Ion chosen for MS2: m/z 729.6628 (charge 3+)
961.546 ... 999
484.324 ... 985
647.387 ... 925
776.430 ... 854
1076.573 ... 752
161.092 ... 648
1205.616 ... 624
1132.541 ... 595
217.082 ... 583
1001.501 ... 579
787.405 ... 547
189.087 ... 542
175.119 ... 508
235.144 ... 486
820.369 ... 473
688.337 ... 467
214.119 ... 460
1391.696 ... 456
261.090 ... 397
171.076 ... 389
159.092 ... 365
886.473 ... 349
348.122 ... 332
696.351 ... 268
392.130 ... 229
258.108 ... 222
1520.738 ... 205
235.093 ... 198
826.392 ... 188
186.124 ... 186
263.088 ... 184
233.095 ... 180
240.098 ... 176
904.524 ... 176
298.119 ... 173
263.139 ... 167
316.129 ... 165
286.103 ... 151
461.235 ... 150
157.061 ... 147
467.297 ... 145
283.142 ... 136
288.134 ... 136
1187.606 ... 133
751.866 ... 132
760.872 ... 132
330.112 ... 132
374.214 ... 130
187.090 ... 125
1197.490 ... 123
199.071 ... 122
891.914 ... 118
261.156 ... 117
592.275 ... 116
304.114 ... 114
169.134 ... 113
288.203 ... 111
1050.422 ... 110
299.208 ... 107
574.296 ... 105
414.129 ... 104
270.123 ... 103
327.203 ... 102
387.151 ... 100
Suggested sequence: TSSEMMEWEDGKEYPVIR, 0.99
Precursor error: +0.3 ppm | Explained intensity: 69% | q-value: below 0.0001 | Residues whose order the peaks leave open: T1-S2, S3-E4, P15-V16
Peak labels: [(175.12, "y1+"), (288.20, "y2+"), (484.32, "y4+"), (647.39, "y5+"), (776.43, "y6+"), (904.52, "y7+"), (961.55, "y8+"), (1076.57, "y9+"), (1205.62, "y10+"), (1391.70, "y11+"), (696.35, "y11++"), (1520.74, "y12+"), (760.87, "y12++"), (826.39, "y13++"), (891.91, "y14++"), (189.09, "b2+"), (467.30, "y4-NH3+"), (1187.61, "y10-H2O+"), (751.87, "y12-H2O++"), (171.08, "b2-H2O+"), (258.11, "b3-H2O+"), (387.15, "b4-H2O+"), (161.09, "a2+"), (186.12, "int GK"), (199.07, "int SE-H2O"), (217.08, "int SE"), (233.10, "int EM-CO"), (235.09, "int MM-CO"), (261.09, "int EM"), (263.09, "int MM"), (286.10, "int SSE-H2O"), (288.13, "int EW-CO"), (298.12, "int EW-H2O"), (304.11, "int SSE"), (316.13, "int EW"), (330.11, "int SEM-H2O"), (348.12, "int SEM"), (392.13, "int EMM"), (159.09, "immonium W")]
Apparently also in the isolation window: GGVIMDVVNAEQAR, charge 2, m/z 729.87; its peaks: b3+ 214.12, b4+ 327.20, y3+ 374.21, y5+ 574.30, y6+ 688.34, y7+ 787.41, y8+ 886.47, y9+ 1001.50, y10+ 1132.54

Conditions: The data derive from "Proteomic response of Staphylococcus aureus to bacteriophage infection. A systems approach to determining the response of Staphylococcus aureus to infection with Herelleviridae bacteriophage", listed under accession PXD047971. The sample was taken from Staphylococcus aureus. Protease: trypsin. Data acquired on Q Exactive HF.